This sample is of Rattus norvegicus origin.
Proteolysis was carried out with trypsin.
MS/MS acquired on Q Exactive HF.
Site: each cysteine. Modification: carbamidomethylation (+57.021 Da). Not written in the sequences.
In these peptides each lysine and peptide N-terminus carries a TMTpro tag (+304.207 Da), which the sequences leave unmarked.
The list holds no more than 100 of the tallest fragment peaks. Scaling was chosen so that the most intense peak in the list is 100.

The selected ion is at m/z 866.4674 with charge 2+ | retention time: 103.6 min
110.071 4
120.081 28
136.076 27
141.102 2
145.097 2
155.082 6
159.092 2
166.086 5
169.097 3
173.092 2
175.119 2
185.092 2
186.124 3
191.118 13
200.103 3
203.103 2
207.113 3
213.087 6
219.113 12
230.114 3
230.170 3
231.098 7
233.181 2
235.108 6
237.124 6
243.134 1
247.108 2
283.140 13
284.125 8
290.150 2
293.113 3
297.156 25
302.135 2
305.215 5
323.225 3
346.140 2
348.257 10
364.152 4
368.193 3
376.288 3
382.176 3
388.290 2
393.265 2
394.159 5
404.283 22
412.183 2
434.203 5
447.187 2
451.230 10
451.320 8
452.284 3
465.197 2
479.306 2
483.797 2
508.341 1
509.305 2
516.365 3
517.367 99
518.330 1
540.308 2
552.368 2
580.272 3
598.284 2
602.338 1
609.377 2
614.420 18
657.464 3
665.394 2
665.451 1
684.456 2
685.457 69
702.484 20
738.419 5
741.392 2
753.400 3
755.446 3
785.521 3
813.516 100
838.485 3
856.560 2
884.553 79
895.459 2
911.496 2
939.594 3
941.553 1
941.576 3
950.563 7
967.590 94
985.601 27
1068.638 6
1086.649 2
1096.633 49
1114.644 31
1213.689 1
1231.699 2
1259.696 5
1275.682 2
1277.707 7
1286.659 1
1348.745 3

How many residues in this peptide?
Its length is 13 residues.

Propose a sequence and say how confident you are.
VLPAQATEYAFAF
Confidence in the match: near certain
Other candidates: nothing close

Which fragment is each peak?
{"b(5)+": 813.52, "b(2)+": 517.37, "b(7)-H2O+": 967.59, "b(6)+": 884.55, "b(4)+": 685.46, "b(8)-H2O+": 1096.63, "b(8)+": 1114.64, "immonium F": 120.08, "b(7)+": 985.60, "immonium Y": 136.08, "int(PAQ)": 297.16, "b(1)+": 404.28, "b(3)+": 614.42, "y(2)-H2O+": 219.11, "int(ATE-H2O)": 284.13, "int(TE)": 231.10, "b(9)+": 1277.71, "y(2)+": 237.12, "int(TE-H2O)": 213.09, "int(YA)": 235.11, "int(AT-H2O)": 155.08, "y(1)+": 166.09, "b(9)-H2O+": 1259.70, "cleaved tag": 305.22, "int(TEY)": 394.16, "int(EYA)": 364.15, "a(5)+": 785.52, "b(10)+": 1348.75, "int(PAQA)": 368.19, "int(YAF)": 382.18, "int(YA-CO)": 207.11, "int(EY)": 293.11, "int(PA)": 169.10, "int(AQ)": 200.10, "a(1)+": 376.29, "a(4)+": 657.46, "int(AT)": 173.09, "int(ATEY)": 465.20, "int(EYA-H2O)": 346.14, "int(ATE)": 302.14, "int(PAQATE)": 598.28, "a(6)+": 856.56, "int(PA-CO)": 141.10, "a(8)+": 1086.65, "int(AFA)": 290.15, "int(AT-CO)": 145.10, "int(TE-CO)": 203.10}

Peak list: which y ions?
y1 and y2.

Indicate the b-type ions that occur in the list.
b1, b2, b3, b4, b5, b6, b7, b8, b9 and b10.